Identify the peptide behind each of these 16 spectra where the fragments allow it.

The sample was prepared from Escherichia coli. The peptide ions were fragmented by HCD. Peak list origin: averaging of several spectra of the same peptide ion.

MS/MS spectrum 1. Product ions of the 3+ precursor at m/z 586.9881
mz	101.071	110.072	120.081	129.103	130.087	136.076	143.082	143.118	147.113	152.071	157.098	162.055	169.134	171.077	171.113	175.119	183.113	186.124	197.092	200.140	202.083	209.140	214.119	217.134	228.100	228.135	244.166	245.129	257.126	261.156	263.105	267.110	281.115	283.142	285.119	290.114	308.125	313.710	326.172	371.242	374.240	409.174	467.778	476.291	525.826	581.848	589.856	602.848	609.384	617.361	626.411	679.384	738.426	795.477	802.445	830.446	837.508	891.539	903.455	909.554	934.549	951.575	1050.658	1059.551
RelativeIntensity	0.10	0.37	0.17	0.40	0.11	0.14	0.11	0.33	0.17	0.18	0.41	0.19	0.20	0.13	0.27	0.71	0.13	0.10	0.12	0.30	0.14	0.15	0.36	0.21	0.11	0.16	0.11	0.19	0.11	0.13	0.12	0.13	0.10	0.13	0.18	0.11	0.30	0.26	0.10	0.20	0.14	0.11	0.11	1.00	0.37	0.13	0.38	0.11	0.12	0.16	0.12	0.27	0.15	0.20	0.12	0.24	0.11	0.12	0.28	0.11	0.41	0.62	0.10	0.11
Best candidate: VGGSTY[Oxidation]QVPVEVRPVR - high
Bonds covered: 10 of 15
Order not fixed by the main ion series: S4-T5, P9-E11, V12-R13, P14-V15
Matched peaks: y8++ = 476.291, y1 = 175.119, y8 = 951.575, y8-NH3 = 934.549, b2 = 157.098, a2 = 129.103, y10++ = 589.856, y9++ = 525.826, b3 = 214.119, int. Y[Oxidation]Q = 308.125, int. QV-CO = 200.140, y11++ = 679.384, y5++ = 313.710, y15++ = 830.446, y3 = 371.242, int. QV = 228.135, y6-NH3 = 738.426, immonium Y = 136.076, int. GGS = 202.083, b4-H2O = 283.142, int. TY[Oxidation]-H2O = 263.105, y5 = 626.411, y5-NH3 = 609.384, int. TY[Oxidation]Q = 409.174, y8-NH3++ = 467.778, int. PVE = 326.172, immonium Q = 101.071, y3++ = 186.124, int. TY[Oxidation] = 281.115

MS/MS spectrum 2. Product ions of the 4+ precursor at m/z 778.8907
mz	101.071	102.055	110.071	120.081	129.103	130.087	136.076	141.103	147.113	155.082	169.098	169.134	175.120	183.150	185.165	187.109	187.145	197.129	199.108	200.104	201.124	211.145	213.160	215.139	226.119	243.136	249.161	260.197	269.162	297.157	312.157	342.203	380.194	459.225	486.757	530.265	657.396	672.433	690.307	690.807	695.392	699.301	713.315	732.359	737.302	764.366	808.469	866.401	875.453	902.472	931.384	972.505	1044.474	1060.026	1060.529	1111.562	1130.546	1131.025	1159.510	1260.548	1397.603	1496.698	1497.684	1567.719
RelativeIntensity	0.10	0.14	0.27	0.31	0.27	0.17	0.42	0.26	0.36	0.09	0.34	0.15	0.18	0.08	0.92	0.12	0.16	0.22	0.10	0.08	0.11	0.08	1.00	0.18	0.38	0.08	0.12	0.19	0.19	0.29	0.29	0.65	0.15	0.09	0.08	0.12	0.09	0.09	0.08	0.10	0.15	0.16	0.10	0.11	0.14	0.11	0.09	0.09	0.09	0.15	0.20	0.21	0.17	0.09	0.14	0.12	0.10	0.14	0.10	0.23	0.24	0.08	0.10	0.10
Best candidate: IVELPAGATPVDFAYAVHTDIGHAC[Hex]VGAR - low; or RDNPVLIMGDMNISPTDLDIGIGEENRK - very low
Matched peaks for the first candidate: b2 = 213.160, a2 = 185.165, b3 = 342.203, immonium Y = 136.076, int. PAG = 226.119, immonium F = 120.081, int. PAGA = 297.157, int. PVD = 312.157, immonium H = 110.071, y1 = 175.120, y20++ = 1131.025, immonium E = 102.055, int. PVDFA = 530.265, y13 = 1497.684, y12-H2O++ = 690.807, int. PVDF = 459.225, y15++ = 866.401, int. AGA = 200.104

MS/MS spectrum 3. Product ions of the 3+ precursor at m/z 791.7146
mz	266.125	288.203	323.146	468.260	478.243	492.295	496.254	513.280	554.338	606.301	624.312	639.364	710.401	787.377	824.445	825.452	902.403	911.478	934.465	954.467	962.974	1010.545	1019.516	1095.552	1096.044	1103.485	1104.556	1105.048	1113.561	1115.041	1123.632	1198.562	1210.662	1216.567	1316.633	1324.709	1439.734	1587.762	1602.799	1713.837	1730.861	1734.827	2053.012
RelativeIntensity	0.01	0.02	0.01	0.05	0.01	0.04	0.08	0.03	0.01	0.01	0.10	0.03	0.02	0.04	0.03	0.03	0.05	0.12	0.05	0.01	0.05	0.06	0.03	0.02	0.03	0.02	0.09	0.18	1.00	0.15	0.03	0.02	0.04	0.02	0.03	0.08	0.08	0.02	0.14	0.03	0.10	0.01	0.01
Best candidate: M[Oxidation]STLGHQYDNSLVSNAFGFLR - high
Bonds covered: 17 of 20
Order not fixed by the main ion series: S2-T3, G18-F19, L20-R21
Matched peaks: y20++ = 1113.561, y20-NH3++ = 1105.048, y14 = 1602.799, y8 = 911.478, y15 = 1730.861, y20-H2O++ = 1104.556, y12 = 1324.709, y13 = 1439.734, y9 = 1010.545, y16++ = 934.465, y17++ = 962.974, y11 = 1210.662, y4 = 492.295, y18++ = 1019.516, y15-NH3 = 1713.837, y10 = 1123.632, y5 = 639.364, y7 = 824.445, y6 = 710.401, y2 = 288.203, int. HQ = 266.125, y17-NH3++ = 954.467, int. GHQ = 323.146

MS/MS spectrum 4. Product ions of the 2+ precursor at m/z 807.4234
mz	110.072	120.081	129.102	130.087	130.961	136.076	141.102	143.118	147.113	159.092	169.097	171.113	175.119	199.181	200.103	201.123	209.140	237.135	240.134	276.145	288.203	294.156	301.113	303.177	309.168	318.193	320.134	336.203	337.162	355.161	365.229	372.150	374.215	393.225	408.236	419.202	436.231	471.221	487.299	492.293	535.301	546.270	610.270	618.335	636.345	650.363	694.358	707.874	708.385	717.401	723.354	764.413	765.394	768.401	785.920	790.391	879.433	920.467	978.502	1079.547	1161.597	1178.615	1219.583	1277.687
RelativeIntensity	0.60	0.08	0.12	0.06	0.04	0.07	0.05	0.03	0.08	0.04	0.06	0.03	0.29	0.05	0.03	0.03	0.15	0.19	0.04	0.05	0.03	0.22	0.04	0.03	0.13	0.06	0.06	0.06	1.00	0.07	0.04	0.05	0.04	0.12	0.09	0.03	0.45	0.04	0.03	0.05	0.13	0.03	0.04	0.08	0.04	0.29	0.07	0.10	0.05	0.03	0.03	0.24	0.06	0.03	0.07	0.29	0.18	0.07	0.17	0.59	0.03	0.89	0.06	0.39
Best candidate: [Carbamyl]-GVHVVTVNDYLAQR - high
Bonds covered: 12 of 13
Order not fixed by the main ion series: G1-V2
Matched peaks: b3 = 337.162, y10 = 1178.615, immonium H = 110.072, y9 = 1079.547, b4 = 436.231, y11 = 1277.687, y1 = 175.119, y5 = 650.363, int. VH = 237.135, y7 = 879.433, y8 = 978.502, int. VH-CO = 209.140, a3 = 309.168, b5 = 535.301, y12++ = 707.874, a4 = 408.236, b6-H2O = 618.335, immonium Y = 136.076, int. VHV = 336.203, y6 = 765.394, y12++ isotope = 708.385, b6 = 636.345, y3 = 374.215, y10-NH3 = 1161.597, y4 = 487.299, int. VT = 201.123, y2 = 303.177, b7-H2O = 717.401, b2 = 200.103

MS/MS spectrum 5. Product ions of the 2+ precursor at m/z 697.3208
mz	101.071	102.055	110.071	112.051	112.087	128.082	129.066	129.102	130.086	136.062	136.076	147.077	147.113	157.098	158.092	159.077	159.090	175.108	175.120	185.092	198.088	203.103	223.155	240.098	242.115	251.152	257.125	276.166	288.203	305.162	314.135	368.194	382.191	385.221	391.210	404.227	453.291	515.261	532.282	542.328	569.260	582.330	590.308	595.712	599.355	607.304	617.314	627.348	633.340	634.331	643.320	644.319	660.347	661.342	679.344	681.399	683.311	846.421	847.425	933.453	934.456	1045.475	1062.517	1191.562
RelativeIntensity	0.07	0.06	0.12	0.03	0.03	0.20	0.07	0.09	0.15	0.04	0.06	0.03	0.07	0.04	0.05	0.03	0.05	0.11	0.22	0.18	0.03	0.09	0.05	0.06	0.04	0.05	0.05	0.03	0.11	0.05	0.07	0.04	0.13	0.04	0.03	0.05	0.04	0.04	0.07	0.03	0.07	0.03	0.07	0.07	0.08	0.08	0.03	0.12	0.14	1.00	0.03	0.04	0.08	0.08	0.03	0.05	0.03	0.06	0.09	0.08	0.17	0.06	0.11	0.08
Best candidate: TTEQSWQ[Deamidated]QQTR - fairly high; or TTEQSWQQ[Deamidated]QTR - very low; or TTEQ[Deamidated]SWQQQTR - very low
Bonds covered: 9 of 10
Order not fixed by the main ion series: none
Matched peaks for the first candidate: y1 = 175.120, b2-H2O = 185.092, y7 = 934.456, y8 = 1062.517, a2 = 175.108, y6 = 847.425, b2 = 203.103, y9 = 1191.562, y5 = 661.342, immonium Q = 101.071, y4 = 532.282, b3-H2O = 314.135, y8-NH3 = 1045.475, immonium E = 102.055, immonium W = 159.090, y1-NH3 = 158.092, y3 = 404.227, y5-NH3 = 644.319, y4-NH3 = 515.261, immonium R-NH3 = 112.087, y5-H2O = 643.320, y2 = 276.166

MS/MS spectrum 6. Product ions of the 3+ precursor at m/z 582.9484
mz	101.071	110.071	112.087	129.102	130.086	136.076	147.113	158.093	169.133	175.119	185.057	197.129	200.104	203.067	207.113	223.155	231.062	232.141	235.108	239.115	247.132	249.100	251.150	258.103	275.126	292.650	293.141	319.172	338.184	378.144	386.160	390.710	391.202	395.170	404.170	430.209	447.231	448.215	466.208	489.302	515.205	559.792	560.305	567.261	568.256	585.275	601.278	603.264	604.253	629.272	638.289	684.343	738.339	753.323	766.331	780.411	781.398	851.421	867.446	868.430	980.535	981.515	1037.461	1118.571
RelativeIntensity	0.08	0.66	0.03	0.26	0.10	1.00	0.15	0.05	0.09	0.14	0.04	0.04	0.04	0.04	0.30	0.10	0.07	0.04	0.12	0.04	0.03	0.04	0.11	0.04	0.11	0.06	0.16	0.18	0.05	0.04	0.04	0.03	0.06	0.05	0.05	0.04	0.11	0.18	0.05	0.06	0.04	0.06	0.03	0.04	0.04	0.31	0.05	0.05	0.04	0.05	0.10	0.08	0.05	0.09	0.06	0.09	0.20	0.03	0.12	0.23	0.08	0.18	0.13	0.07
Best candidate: YAQEHHLSPVHQ[Deamidated]SGR - high
Bonds covered: 11 of 14
Order not fixed by the main ion series: Y1-A2, Q3-H5
Matched peaks: immonium Y = 136.076, immonium H = 110.071, y5 = 585.275, a2 = 207.113, y8 = 868.430, y7 = 781.398, y3 = 319.172, y4 = 448.215, y9 = 981.515, y5++ = 293.141, y1 = 175.119, b2 = 235.108, int. HH = 275.126, int. HL = 251.150, int. HL-CO = 223.155, int. PV-CO = 169.133, immonium Q = 101.071, y6 = 684.343, y10 = 1118.571, y7++ = 391.202, b6 = 766.331, y10++ = 559.792, y1-NH3 = 158.093, int. HLS = 338.184, int. AQEH = 466.208, b5 = 629.272, int. EHH = 404.170, a6 = 738.339, a5 = 601.278, int. QEH = 395.170, int. EHH-H2O = 386.160, y5-H2O = 567.261, y4-H2O = 430.209, y2 = 232.141, int. AQ = 200.104, int. PV = 197.129, int. HH-CO = 247.132, immonium R-NH3 = 112.087

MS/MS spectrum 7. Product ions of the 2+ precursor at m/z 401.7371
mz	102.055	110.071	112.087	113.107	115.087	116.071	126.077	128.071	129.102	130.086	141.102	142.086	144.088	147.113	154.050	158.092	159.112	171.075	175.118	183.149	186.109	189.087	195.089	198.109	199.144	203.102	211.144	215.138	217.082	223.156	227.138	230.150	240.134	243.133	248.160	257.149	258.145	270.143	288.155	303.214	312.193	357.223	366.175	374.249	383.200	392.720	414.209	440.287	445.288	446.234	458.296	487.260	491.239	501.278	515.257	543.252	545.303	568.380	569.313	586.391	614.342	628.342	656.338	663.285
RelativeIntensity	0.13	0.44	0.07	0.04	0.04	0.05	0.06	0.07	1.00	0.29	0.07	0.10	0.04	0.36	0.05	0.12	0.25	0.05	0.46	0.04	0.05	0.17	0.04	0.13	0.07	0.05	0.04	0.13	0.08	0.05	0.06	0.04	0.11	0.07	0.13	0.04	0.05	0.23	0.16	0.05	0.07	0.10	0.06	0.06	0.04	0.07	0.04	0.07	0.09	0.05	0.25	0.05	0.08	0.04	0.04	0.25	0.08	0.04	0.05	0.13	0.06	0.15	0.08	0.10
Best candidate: SEKPLTK - high
Bonds covered: 4 of 6
Order not fixed by the main ion series: S1-E2, P4-L5
Matched peaks: y1-H2O = 129.102, y1 = 147.113, y1-NH3 = 130.086, y4 = 458.296, a2 = 189.087, immonium E = 102.055, y5 = 586.391, y2 = 248.160, b2 = 217.082, y4-H2O = 440.287, int. PLT = 312.193, y5-H2O = 568.380, y2-H2O = 230.150

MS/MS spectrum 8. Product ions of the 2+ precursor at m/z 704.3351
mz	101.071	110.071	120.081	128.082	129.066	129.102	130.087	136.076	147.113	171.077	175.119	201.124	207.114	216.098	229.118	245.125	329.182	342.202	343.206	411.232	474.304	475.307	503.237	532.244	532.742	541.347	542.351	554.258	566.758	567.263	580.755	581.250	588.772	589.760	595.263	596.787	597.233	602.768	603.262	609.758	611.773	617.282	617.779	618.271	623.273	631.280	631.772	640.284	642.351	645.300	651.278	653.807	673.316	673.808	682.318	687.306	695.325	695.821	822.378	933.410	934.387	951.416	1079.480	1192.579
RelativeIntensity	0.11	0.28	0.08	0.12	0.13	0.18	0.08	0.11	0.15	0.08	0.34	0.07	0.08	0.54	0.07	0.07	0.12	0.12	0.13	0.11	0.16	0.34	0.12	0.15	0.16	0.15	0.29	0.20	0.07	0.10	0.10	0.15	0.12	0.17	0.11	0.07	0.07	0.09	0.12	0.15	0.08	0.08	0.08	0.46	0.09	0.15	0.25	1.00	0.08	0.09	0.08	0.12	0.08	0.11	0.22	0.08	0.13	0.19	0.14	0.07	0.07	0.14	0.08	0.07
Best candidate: TNLQEAQPLGNGK + a potassium ion in place of a proton (+37.956 Da) (site open) - fairly high
Matched peaks: b2 = 216.098, precursor-NH3++ = 695.821, y1-H2O = 129.102, y1 = 147.113, y9 = 951.416, precursor-H2O++ = 695.325, b3 = 329.182, y12++ = 653.807, immonium Q = 101.071, y12-NH3++ = 645.300, y10 = 1079.480, y1-NH3 = 130.087, y9-NH3 = 934.387, y11++ = 596.787, y11 = 1192.579, y9-H2O = 933.410

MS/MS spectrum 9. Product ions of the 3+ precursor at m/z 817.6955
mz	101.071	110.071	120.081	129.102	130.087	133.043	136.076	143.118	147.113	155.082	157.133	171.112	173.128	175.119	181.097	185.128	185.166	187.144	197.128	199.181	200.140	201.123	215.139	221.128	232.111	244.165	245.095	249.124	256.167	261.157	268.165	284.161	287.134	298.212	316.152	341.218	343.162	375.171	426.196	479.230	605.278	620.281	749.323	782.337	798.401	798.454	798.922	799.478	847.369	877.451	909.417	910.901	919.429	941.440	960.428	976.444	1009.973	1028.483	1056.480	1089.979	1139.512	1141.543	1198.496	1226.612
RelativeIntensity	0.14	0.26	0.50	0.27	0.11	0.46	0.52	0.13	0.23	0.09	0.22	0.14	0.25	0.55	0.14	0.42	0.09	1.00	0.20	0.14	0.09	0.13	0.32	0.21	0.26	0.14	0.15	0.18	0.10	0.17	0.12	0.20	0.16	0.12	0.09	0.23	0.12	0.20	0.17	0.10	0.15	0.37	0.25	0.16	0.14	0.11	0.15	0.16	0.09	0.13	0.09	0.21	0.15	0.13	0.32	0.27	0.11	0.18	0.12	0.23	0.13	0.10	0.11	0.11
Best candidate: TLC[Carbamidomethyl]VVQEGFPT[Phospho]YGGLEGGAMER - low; or TLC[Carbamidomethyl]VVQEGFPTY[Phospho]GGLEGGAMER - very low
Matched peaks for the first candidate: a2 = 187.144, y1 = 175.119, immonium Y = 136.076, immonium F = 120.081, immonium C(cam) = 133.043, y6 = 620.281, b2 = 215.139, y10 = 976.444, y7 = 749.323, b3 = 375.171, b2-H2O = 197.128, y2-NH3 = 287.134, y9 = 919.429, immonium Q = 101.071, y11 = 1139.512

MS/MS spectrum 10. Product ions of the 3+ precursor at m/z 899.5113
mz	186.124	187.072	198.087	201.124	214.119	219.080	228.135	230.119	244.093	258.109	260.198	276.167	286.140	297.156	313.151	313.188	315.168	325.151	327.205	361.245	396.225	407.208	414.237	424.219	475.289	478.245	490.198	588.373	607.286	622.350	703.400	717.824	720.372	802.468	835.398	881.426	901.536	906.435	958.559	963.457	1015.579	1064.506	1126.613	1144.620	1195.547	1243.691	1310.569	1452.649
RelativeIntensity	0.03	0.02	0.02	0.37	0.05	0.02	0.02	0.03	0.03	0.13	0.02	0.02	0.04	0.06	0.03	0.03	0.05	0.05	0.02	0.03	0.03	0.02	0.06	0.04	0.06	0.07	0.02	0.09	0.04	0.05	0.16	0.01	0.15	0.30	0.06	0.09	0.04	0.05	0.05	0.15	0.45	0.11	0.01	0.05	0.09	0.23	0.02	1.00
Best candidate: AAITAEIRLSDLAKVEGGVVDLNTLK - fairly high
Bonds covered: 11 of 25
Order not fixed by the main ion series: A1-K14, L25-K26
Matched peaks: y10 = 1015.579, y7 = 802.468, y12 = 1243.691, y6 = 703.400, y5 = 588.373, int. KVEG = 414.237, y4 = 475.289, y11 = 1144.620, y12++ = 622.350, y9 = 958.559, int. GGV = 214.119, y8 = 901.536, int. VEG = 286.140, y3 = 361.245, int. GGVV = 313.188, int. EGG = 244.093, y2 = 260.198, y11-H2O = 1126.613

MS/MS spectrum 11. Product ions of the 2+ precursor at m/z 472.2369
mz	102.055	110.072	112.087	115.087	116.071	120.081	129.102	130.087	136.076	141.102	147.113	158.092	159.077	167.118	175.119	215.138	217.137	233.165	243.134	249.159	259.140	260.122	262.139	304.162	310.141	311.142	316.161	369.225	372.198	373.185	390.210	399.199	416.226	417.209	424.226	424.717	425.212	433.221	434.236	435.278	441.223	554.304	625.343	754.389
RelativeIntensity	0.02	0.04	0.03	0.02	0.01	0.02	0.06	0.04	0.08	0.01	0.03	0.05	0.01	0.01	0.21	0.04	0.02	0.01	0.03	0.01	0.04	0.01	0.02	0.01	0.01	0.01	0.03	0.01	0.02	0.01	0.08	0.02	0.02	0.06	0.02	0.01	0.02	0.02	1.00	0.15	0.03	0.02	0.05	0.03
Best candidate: IEM[Oxidation]LHER - high
Bonds covered: 5 of 6
Order not fixed by the main ion series: I1-E2
Matched peaks: y1 = 175.119, y1-NH3 = 158.092, immonium H = 110.072, a2 = 215.138, immonium R-NH3 = 112.087, b2 = 243.134, y3 = 441.223, y4 = 554.304, immonium E = 102.055, y2 = 304.162

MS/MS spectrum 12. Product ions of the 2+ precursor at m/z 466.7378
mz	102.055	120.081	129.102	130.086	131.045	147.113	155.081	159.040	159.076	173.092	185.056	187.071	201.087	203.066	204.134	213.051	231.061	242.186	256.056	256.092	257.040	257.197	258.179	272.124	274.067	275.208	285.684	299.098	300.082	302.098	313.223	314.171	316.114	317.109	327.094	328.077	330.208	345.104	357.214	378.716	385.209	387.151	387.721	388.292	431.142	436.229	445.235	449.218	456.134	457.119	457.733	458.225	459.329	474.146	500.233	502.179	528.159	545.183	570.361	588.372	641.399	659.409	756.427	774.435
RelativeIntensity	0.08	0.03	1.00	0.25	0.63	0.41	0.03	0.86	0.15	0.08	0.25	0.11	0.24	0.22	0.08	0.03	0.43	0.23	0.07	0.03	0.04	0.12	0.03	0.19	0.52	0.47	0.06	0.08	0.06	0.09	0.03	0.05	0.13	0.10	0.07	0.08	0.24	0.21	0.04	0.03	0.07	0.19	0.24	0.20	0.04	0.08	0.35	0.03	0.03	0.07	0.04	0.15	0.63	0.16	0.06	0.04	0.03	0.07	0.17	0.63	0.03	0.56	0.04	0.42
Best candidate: [Carbamyl]-DDAEALKK - high
Bonds covered: 7 of 7
Order not fixed by the main ion series: none
Matched peaks: y1-H2O = 129.102, b1 = 159.040, y4 = 459.329, y5 = 588.372, a1 = 131.045, y6 = 659.409, b2 = 274.067, y2 = 275.208, y7 = 774.435, y1 = 147.113, y1-NH3 = 130.086, y6++ = 330.208, y7++ = 387.721, int. AE = 201.087, int. LK = 242.186, b3 = 345.104, y3 = 388.292, int. AEA = 272.124, int. DAEA = 387.151, y5-H2O = 570.361, b4 = 474.146, int. DA-CO = 159.076, precursor-NH3++ = 458.225, int. DAE = 316.114, y2-H2O = 257.197, int. DA = 187.071, a3 = 317.109, immonium E = 102.055, int. AE-CO = 173.092, b2-H2O = 256.056, b3-H2O = 327.094, b5 = 545.183, int. AEAL = 385.209, y5-H2O++ = 285.684, int. EAL = 314.171, y7-H2O = 756.427, precursor-H2O++ = 457.733, y2-NH3 = 258.179, int. ALK = 313.223, y6-H2O = 641.399, b4-H2O = 456.134, y7-H2O++ = 378.716

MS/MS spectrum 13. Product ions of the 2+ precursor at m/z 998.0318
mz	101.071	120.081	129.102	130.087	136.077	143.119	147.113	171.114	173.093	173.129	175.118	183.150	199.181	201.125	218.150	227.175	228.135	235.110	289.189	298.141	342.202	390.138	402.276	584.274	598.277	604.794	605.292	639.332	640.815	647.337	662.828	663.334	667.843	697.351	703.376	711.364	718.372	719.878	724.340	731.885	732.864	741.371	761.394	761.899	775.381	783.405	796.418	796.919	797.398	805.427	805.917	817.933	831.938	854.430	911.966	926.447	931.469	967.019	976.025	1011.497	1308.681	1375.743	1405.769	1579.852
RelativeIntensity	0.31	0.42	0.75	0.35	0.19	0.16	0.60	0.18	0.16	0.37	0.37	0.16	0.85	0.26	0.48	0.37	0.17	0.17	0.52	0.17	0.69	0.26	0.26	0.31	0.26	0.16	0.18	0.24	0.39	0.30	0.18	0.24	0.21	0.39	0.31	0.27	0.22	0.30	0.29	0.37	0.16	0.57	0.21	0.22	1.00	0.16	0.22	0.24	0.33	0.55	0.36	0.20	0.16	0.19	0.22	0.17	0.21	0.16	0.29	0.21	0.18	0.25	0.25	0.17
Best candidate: LLDFTPAELNSLLQLAAK plus a potassium ion in place of a proton (+37.956 Da), site not determined - fairly high
Matched peaks: a2 = 199.181, y1-H2O = 129.102, b3 = 342.202, y1 = 147.113, y3 = 289.189, y2 = 218.150, immonium F = 120.081, b2 = 227.175, y1-NH3 = 130.087, immonium Q = 101.071, y13++ = 703.376, y2-NH3 = 201.125, y4 = 402.276, y12 = 1308.681

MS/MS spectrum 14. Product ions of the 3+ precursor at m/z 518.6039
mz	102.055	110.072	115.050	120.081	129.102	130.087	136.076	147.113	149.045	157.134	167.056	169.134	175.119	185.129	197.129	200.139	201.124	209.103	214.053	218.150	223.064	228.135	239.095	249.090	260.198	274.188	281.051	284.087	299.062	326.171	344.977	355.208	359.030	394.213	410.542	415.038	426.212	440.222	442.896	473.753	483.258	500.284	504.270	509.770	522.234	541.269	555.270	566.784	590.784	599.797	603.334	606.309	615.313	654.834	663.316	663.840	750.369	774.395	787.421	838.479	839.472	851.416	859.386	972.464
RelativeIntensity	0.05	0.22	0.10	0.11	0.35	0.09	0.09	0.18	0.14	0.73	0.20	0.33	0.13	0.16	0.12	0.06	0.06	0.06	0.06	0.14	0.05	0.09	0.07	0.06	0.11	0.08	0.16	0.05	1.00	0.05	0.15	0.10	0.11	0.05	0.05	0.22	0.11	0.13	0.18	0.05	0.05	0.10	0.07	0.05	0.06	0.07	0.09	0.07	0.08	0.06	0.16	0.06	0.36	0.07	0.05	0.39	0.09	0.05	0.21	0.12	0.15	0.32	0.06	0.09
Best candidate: [Carbamyl]-ALPPGEHGFHIHAK - high
Bonds covered: 8 of 13
Order not fixed by the main ion series: G5-E6, H7-I11
Matched peaks: y12++ = 663.840, y11++ = 615.313, y1-H2O = 129.102, immonium H = 110.072, y1 = 147.113, y12+++ = 442.896, y2 = 218.150, immonium F = 120.081, b1 = 115.050, y3 = 355.208, y1-NH3 = 130.087, b2 = 228.135, y12-H2O++ = 654.834, y10++ = 566.784, y2-NH3 = 201.124, a2 = 200.139, y11-H2O++ = 606.309, y8++ = 473.753, y11+++ = 410.542, immonium E = 102.055

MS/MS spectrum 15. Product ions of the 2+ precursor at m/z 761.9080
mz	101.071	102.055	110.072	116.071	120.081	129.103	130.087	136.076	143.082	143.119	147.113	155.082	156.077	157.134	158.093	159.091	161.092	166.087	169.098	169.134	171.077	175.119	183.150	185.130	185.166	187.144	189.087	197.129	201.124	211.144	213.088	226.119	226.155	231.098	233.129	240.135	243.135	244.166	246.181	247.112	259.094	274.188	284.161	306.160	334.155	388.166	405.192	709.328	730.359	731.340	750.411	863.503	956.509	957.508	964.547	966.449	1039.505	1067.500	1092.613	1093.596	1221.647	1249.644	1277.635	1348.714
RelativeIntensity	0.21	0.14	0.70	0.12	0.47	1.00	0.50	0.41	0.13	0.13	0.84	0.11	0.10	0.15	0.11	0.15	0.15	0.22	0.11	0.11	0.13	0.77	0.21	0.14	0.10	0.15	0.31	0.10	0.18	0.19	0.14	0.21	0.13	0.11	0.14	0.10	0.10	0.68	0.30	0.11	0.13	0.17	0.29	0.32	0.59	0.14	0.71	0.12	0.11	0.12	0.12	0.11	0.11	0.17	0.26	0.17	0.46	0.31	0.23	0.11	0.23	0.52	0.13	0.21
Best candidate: STLEQTIGNTPLVK + a sodium ion in place of a proton (+21.982 Da) (site open) - fairly high
Matched peaks: y1-H2O = 129.103, y1 = 147.113, a12 = 1249.644, y1-NH3 = 130.087, a10 = 1039.505, b2 = 189.087, b10 = 1067.500, y2 = 246.181, b3-H2O = 284.161, y11 = 1221.647, immonium Q = 101.071, b9 = 966.449, a2 = 161.092, b2-H2O = 171.077, b12 = 1277.635

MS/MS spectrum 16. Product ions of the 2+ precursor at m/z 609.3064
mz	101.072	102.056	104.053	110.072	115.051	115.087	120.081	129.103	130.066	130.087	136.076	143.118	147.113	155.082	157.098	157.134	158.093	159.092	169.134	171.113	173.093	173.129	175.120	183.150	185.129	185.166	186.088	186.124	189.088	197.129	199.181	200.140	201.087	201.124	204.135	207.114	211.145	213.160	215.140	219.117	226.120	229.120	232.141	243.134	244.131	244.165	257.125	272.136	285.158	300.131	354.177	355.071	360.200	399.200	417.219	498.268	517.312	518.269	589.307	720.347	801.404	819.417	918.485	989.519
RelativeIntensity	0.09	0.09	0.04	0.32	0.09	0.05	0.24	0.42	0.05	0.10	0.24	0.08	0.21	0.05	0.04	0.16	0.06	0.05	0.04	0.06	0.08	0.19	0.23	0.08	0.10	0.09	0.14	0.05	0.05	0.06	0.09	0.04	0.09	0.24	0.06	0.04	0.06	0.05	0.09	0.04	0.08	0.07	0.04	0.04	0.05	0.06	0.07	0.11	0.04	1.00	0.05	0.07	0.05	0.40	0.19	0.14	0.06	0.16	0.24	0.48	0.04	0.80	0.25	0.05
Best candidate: [Carbamyl]-ANAVVMATGGAGR - high
Bonds covered: 11 of 12
Order not fixed by the main ion series: G10-A11
Matched peaks: b3 = 300.131, y9 = 819.417, y8 = 720.347, b4 = 399.200, y10 = 918.485, y7 = 589.307, y1 = 175.120, y5 = 417.219, y6 = 518.269, b5 = 498.268, int. NA = 186.088, a3 = 272.136, b1 = 115.051, int. AT = 173.093, int. AV-CO = 143.118, int. AV = 171.113, y1-NH3 = 158.093, y11 = 989.519, y4 = 360.200, int. AT-H2O = 155.082, immonium M = 104.053, y2 = 232.141, int. NAV = 285.158